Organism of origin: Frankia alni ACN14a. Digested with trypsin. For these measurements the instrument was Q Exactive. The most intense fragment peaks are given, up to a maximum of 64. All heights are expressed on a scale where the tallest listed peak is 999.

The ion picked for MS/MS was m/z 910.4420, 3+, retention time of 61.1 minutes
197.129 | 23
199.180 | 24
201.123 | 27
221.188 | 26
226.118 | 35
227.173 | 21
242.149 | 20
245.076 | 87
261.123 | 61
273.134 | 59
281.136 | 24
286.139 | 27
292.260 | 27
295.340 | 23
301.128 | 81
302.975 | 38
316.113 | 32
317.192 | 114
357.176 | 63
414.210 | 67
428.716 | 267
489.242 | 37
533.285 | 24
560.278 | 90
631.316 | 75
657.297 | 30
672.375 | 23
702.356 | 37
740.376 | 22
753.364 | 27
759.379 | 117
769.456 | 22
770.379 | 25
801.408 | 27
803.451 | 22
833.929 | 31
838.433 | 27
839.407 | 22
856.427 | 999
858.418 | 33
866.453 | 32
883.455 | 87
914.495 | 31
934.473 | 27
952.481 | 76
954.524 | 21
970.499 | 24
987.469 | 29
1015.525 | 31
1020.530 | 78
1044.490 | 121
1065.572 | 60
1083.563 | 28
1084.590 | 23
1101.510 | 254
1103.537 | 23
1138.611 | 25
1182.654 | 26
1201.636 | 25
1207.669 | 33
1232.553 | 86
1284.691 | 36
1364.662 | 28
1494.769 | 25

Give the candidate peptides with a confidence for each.
NWLDQLLSLVDEAMGGMPGAAAGDAAR (confidence 99%)

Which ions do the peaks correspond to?
199.180 → int. LL-CO
201.123 → int. LS
226.118 → int. PGA
227.173 → int. LL
242.149 → int. QL
245.076 → int. DE
273.134 → a2
301.128 → b2
316.113 → int. DEA
317.192 → y3
357.176 → int. LDQ
414.210 → b3
428.716 → y10++
489.242 → y5
560.278 → y6
631.316 → y7
657.297 → b5
702.356 → y8
753.364 → b6-NH3
759.379 → y9
770.379 → b6
839.407 → y10-NH3
856.427 → y10
866.453 → b7-NH3
883.455 → b7
952.481 → b8-H2O
970.499 → b8
987.469 → y11
1044.490 → y12
1065.572 → b9-H2O
1101.510 → y13
1182.654 → b10
1232.553 → y14

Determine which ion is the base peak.
The ion y10 gives the peak at m/z 856.427; it corresponds to the last 10 residues (PGAAAGDAAR), charge 1+.

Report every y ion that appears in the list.
y3, y5, y6, y7, y8, y9, y10, y11, y12, y13 and y14.